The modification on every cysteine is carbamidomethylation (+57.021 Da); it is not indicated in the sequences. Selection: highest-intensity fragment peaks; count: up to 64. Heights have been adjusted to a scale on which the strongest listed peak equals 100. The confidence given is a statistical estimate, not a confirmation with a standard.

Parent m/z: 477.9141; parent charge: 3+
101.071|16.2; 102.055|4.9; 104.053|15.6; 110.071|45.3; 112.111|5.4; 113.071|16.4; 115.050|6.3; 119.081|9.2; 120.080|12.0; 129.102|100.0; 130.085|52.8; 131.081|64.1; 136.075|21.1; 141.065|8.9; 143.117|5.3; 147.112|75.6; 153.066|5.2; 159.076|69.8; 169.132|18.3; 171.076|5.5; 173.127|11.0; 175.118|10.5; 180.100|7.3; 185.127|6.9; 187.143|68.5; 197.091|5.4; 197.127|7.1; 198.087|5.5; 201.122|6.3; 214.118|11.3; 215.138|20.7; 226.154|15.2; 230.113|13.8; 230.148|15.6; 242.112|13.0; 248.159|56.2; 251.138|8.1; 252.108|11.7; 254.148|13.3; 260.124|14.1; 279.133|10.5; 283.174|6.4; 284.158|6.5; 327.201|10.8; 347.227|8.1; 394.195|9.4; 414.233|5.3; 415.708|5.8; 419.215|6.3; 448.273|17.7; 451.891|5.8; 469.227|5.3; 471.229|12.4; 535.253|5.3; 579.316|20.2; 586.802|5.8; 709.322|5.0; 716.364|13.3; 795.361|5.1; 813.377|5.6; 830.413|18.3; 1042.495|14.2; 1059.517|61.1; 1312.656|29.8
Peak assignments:
  101.07 immonium Q
  104.05 immonium M
  110.07 immonium H
  129.10 y(1)-H2O
  130.09 y(1)-NH3
  131.08 a(2)
  141.07 b(2)-H2O
  147.11 y(1)
  159.08 b(2)
  173.13 int. TV-CO
  187.14 int. TL-CO
  197.13 int. TL-H2O
  201.12 int. TV
  215.14 int. TL
  230.11 int. TQ
  230.15 y(2)-H2O
  242.11 b(3)-H2O
  248.16 y(2)
  252.11 int. NH
  260.12 b(3)
  347.23 y(3)
  415.71 y(7)++
  448.27 y(4)
  471.23 y(8)-NH3++
  579.32 y(5)
  586.80 y(10)++
  716.36 p++
  830.41 y(7)
  1042.50 y(9)-NH3
  1059.52 y(9)
  1312.66 y(12)-H2O
Plausible peptides:
  TGTLTQNHMTVTK - near certain, 99%
Calculated mass: 1430.7188 Da
Share of listed intensity explained: 76%
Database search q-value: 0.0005
Protein match: Calcium-transporting ATPase (DASC09_051160, A0AAV5QTC9)
Precursor neutral mass: 1430.720 Da

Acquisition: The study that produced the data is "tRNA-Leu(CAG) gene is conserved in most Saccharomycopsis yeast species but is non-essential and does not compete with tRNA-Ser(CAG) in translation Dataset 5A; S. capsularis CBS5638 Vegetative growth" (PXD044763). Source organism: Saccharomycopsis capsularis. Sample conditions: strain: CBS5638; material: cells; time: 3 days (vegetative growth); medium: YPD agar. The enzyme used for digestion was trypsin. Mass spectrometer used: Q Exactive. Multiply charged fragments may be listed at their singly charged m/z, since the data were charge-deconvoluted.